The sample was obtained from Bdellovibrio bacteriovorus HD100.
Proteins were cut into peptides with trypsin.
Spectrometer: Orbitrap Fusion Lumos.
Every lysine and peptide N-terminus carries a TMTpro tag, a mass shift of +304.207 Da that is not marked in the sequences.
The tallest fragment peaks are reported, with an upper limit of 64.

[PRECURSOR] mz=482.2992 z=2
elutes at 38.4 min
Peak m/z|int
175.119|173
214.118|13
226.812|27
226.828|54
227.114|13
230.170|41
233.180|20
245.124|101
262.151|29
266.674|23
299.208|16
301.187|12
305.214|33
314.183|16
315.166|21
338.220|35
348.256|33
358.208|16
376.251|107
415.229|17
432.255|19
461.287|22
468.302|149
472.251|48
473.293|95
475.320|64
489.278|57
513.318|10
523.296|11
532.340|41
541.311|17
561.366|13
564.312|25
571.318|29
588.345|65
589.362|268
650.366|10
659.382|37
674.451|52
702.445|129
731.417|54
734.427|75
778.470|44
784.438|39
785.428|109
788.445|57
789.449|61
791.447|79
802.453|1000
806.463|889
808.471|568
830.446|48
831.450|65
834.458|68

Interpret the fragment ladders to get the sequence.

Precursor (2+) at m/z 482.2992: neutral mass 962.584 Da.

y ladder (C-terminus first), start = water + proton (19.018):
y1 175.119: +156.101 = R
y2 262.151: +87.032 = S
y4 432.255: +170.104 = a gap that may be A + V, or G + L/I (this step gives no order)
y5 489.278: +57.023 = G
y6 588.345: +99.067 = V
MH+ minus the last y ion: 375.25 = A with the terminal +304.21

b ladder from the N-terminus, baseline proton = 1.007:
b1 376.251: +375.244 = A with the terminal +304.21
b2 475.320: +99.069 = V
b3 532.340: +57.020 = G
b4 589.362: +57.022 = G
b5 702.445: +113.083 = L/I
From the last b ion to the whole peptide (MH+ - H2O): 243.14 = a gap that may be R + S (this step gives no order)

The peptide assignment is AVGGLSR, for which the calculated mass is 962.583 Da. The steps do not tell L from I, so the letters chosen there are not shown by the ladders.

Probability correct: 0.99
Interpreted peaks:
175.119  y1
262.151  y2
432.255  y4
489.278  y5
588.345  y6
376.251  b1
475.320  b2
532.340  b3
589.362  b4
702.445  b5
245.124  y2-NH3
358.208  y3-NH3
415.229  y4-NH3
472.251  y5-NH3
571.318  y6-NH3
348.256  a1
561.366  a4
674.451  a5
473.293  parent-H2O²⁺
214.118  internal-VGG
315.166  internal-GGLS
305.214  tag ion